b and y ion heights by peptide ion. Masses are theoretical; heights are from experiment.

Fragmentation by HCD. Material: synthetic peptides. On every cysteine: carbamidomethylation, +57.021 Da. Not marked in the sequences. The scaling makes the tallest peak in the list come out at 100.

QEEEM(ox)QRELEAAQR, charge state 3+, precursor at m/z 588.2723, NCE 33
175.1190|29 y1
258.1085|10 b2
303.1775|14 y2
374.2146|27 y3
387.1510|3 b3
445.2518|90 y4
486.7647|41 y8(2+)
550.7940|61 y9(2+)
574.2944|91 y5
624.3117|65 y10(2+)
687.3784|28 y6
688.8330|68 y11(2+)
753.3543|100 y12(2+)
816.4210|19 y7
817.8755|28 y13(2+)

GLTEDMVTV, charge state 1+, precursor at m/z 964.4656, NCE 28
171.1128|9 b2
219.1339|19 y2
272.1605|27 b3
647.2705|100 b6
746.3389|69 b7
847.3866|41 b8

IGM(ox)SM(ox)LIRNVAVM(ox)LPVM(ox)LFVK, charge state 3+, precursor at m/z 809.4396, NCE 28
147.1128|13 y1
171.1128|5 b2
246.1812|6 y2
318.1482|12 b3
425.2488|13 y7(2+)
524.7675|18 b9(2+)
574.3018|35 b10(2+)
609.8203|38 b11(2+)
640.3613|25 y11(2+)
659.3545|32 b12(2+)
732.8722|44 b13(2+)
789.4142|12 b14(2+)
824.9675|15 y14(2+)
849.4903|100 y7
962.5743|29 y8
1011.5693|12 y17(2+)
1109.6097|30 y9
1147.5962|10 b10
1208.6781|14 y10
1218.6333|17 b11
1279.7152|26 y11
1317.7018|9 b12

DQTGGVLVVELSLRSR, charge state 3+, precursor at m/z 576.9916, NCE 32
175.1190|3 y1
244.0928|20 b2
262.1510|1 y2
345.1405|2 b3
366.2298|2 y6(2+)
430.7511|2 y7(2+)
480.2853|8 y8(2+)
529.8195|13 y9(2+)
586.3615|27 y10(2+)
618.3682|1 y5
635.8957|6 y11(2+)
664.4064|17 y12(2+)
692.9172|59 y13(2+)
731.4523|2 y6
743.4410|100 y14(2+)
770.4043|1 b8
860.4948|1 y7
959.5632|2 y8
1171.7157|1 y10

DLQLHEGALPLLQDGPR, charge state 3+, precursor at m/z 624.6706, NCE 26
175.1190|1 y1
229.1183|2 b2
272.1717|2 y2
286.6430|2 y5(2+)
329.1932|20 y3
343.1850|5 y6(2+)
357.1768|2 b3
368.6848|1 b6(2+)
397.1956|1 b7(2+)
432.7141|5 b8(2+)
444.2201|13 y4
448.2534|100 y8(2+)
470.2609|1 b4
489.2562|7 b9(2+)
504.7955|5 y9(2+)
537.7825|18 b10(2+)
572.2787|35 y5
594.3246|6 b11(2+)
607.3198|3 b5
650.8666|1 b12(2+)
685.3628|37 y6
701.8755|1 y13(2+)
714.8959|1 b13(2+)
736.3624|5 b6
758.4175|3 y14(2+)
772.4094|1 b14(2+)
793.3839|4 b7
798.4468|14 y7
822.4468|2 y15(2+)
864.4210|55 b8
895.4996|54 y8
977.5051|61 b9
1008.5837|1 y9
1074.5579|1 b10
1187.6418|10 b11
1300.7260|1 b12

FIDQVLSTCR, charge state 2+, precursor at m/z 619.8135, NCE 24
175.1190|3 y1
261.1598|33 b2
335.1496|4 y2
376.1867|14 b3
432.2238|2 y7(2+)
436.1973|13 y3
489.7373|5 y8(2+)
504.2453|16 b4
523.2293|53 y4
546.2793|3 y9(2+)
603.3137|26 b5
636.3134|90 y5
716.3978|8 b6
735.3818|36 y6
803.4298|2 b7
863.4404|18 y7
904.4775|1 b8
978.4673|100 y8
1064.5081|1 b9
1091.5514|4 y9

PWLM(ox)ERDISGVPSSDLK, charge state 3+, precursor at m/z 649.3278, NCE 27
147.1128|20 y1
260.1969|55 y2
284.1393|48 b2
323.6740|22 y6(2+)
373.2082|1 y7(2+)
375.2238|3 y3
397.2234|8 b3
415.2049|2 b6(2+)
462.2558|2 y4
472.7184|21 b7(2+)
529.2604|17 b8(2+)
544.2588|3 b4
549.2878|3 y5
572.7764|9 b9(2+)
601.2872|34 b10(2+)
646.3406|100 y6
650.8214|38 b11(2+)
673.3014|1 b5
699.3477|3 b12(2+)
701.8622|7 y13(2+)
742.8638|1 b13(2+)
745.4091|3 y7
775.3799|24 y14(2+)
786.3798|1 b14(2+)
802.4305|11 y8
829.4025|1 b6
831.9220|90 y15(2+)
843.8932|24 b15(2+)
889.4625|17 y9
900.4352|3 b16(2+)
924.9617|45 y16(2+)
944.4294|3 b7
1002.5466|3 y10
1057.5135|3 b8
1117.5735|1 y11
1144.5455|2 b9
1201.5670|10 b10
1300.6354|23 b11

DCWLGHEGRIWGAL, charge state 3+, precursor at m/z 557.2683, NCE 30
132.1019|85 y1
203.1390|20 y2
260.1605|3 y3
276.0649|86 b2
446.2398|5 y4
462.1442|17 b3
519.7776|44 y9(2+)
548.2883|66 y10(2+)
556.2405|20 b9(2+)
604.8304|51 y11(2+)
612.7826|12 b10(2+)
697.8701|100 y12(2+)
705.8222|9 b11(2+)
715.4250|2 y6
734.3329|70 b12(2+)
769.8515|35 b13(2+)
772.4464|32 y7
777.8854|7 y13(2+)
898.3512|2 b7
901.4890|43 y8
1038.5480|9 y9
1095.5695|36 y10
1208.6534|6 y11
1224.5579|3 b10

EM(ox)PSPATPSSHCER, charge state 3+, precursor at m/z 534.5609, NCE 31
175.1190|2 y1
277.0853|16 b2
301.1292|1 y4(2+)
304.1616|1 y2
344.6452|1 y5(2+)
388.1612|1 y6(2+)
436.6876|24 y7(2+)
461.1701|1 b4
464.1922|3 y3
487.2114|16 y8(2+)
522.7300|3 y9(2+)
571.2564|100 y10(2+)
601.2511|4 y4
614.7724|20 y11(2+)
629.2599|1 b6
663.2988|48 y12(2+)
688.2831|4 y5
730.3076|1 b7
775.3152|6 y6
872.3679|55 y7
973.4156|12 y8
1044.4528|4 y9
1141.5055|8 y10
1228.5375|2 y11

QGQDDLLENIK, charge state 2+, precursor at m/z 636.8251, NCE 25
147.1128|34 y1
186.0873|18 b2
260.1969|16 y2
314.1459|11 b3
374.2398|41 y3
429.1729|5 b4
503.2824|86 y4
544.1998|4 b5
544.2852|12 y9(2+)
572.7958|3 y10(2+)
616.3665|100 y5
657.2839|3 b6
729.4505|49 y6
770.3679|3 b7
844.4775|39 y7
899.4105|2 b8
959.5044|49 y8
1013.4534|3 b9
1087.5630|13 y9
1126.5375|2 b10
1144.5845|15 y10

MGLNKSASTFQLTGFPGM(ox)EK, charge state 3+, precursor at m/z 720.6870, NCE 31
147.1128|12 y1
189.0692|10 b2
212.0990|3 y3(2+)
289.1361|4 y5(2+)
302.1533|7 b3
362.6703|2 y6(2+)
416.1962|9 b4
423.1908|3 y3
445.7237|5 b9(2+)
480.2122|5 y4
498.2469|2 y9(2+)
519.2579|4 b10(2+)
544.2912|6 b5
577.2650|100 y5
583.2872|19 b11(2+)
631.3232|7 b6
639.8292|7 b12(2+)
690.3530|5 b13(2+)
702.3604|11 b7
724.3334|15 y6
781.3549|49 y7
789.3923|7 b8
792.3979|8 b15(2+)
882.4026|46 y8
890.4400|19 b9
995.4866|27 y9
1037.5084|13 b10
1123.5452|3 y10
1165.5670|13 b11